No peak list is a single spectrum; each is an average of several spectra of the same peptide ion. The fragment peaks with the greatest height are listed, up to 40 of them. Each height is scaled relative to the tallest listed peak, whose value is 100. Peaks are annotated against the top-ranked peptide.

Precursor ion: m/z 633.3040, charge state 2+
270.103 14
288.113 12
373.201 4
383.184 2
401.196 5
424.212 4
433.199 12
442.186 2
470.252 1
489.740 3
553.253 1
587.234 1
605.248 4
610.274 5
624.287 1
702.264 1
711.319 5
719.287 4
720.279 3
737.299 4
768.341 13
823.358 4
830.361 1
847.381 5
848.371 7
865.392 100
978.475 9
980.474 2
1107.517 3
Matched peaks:
270.10 → b3-H2O
288.11 → b3
373.20 → a4
383.18 → b4-H2O
401.20 → b4
424.21 → y3
433.20 → y8(2+)
442.19 → int. PGTGE
489.74 → y9(2+)
553.25 → y4
605.25 → int. PGTGEY
610.27 → y5
624.29 → p-H2O(2+)
711.32 → y6
768.34 → y7
847.38 → y8-H2O
848.37 → y8-NH3
865.39 → y8
978.48 → y9
1107.52 → y10
Likeliest peptide: GTELPGTGEYNK
Confidence in the match: 0.99
PTMs: none | Explained intensity: 91% | Bonds covered: 8 of 11

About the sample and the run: This sample is of Zea mays origin. Frag. method: CID.